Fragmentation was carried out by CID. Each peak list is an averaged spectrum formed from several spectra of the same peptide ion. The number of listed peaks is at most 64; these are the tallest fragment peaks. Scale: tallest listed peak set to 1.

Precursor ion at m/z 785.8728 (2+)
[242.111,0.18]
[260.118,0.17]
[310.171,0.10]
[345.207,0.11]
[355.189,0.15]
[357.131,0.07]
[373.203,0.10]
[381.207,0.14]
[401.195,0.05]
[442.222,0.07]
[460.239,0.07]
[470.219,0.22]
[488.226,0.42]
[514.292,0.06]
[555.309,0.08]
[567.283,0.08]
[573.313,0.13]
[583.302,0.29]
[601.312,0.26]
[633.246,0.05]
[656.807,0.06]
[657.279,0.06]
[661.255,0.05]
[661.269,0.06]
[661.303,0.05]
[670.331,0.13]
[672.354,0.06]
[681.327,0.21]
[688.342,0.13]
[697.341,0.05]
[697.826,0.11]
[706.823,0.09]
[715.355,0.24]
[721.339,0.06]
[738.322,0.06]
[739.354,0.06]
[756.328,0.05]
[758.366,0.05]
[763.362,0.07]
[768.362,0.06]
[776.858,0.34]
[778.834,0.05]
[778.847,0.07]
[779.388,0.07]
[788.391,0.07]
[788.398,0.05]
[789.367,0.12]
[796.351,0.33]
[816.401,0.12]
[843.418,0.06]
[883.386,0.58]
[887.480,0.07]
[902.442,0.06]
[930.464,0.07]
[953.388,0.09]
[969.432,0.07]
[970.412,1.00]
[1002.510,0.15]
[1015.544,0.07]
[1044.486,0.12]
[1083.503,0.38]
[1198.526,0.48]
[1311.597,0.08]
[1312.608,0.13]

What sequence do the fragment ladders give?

The neutral mass of the precursor (m/z 785.8728, 2+) is 1569.731 Da.

From a start of water plus a proton (19.018), the y ions read from the C-terminal end:
y2 310.171: +291.153 = a mass that would fit K + Y
y3 381.207: +71.036 = A
y4 567.283: +186.076 = W
y5 681.327: +114.044 = N
y6 796.351: +115.024 = possibly D
y7 883.386: +87.035 = S
y8 970.412: +87.026 = S
y9 1083.503: +113.091 = L/I
y10 1198.526: +115.023 = D
y11 1311.597: +113.071 = L/I
Delta mass, final y ion to intact peptide (MH+): 259.14 = a mass that would fit K + M

Here is the b series, read from the N-terminus and starting from a proton (1.007):
b 260.118: +259.111 = a mass that would fit C + R, or M + Q
b 373.203: +113.085 = L/I
b 488.226: +115.023 = D
b 601.312: +113.086 = L/I
b 688.342: +87.030 = S

The steps fix <259.111>LDLSS<115.024>NWA<291.153>, where a mass stands for residues that they leave open. Any L could be I.

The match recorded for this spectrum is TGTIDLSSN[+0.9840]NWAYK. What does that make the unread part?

TGT accounts for the 259.111 gap (calc. 259.117).
N[+0.9840] accounts for the 115.024 gap (calc. 115.027).
YK accounts for the 291.153 gap (calc. 291.158).
Calculated mass 1569.731 Da; observed 1569.731 Da.

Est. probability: 0.95
Matched peaks: b3-H2O = 242.111; b3 = 260.118; y2 = 310.171; a4 = 345.207; b4-H2O = 355.189; b4 = 373.203; y3 = 381.207; a5 = 460.239; b5-H2O = 470.219; b5 = 488.226; y4 = 567.283; a6 = 573.313; b6-H2O = 583.302; b6 = 601.312; b7-H2O = 670.331; y5 = 681.327; b7 = 688.342; y12-H2O++ = 697.826; y12++ = 706.823; p-H2O++ = 776.858; y6 = 796.351; y7 = 883.386; y8-NH3 = 953.388; y8 = 970.412; y9 = 1083.503; y10 = 1198.526; y11 = 1311.597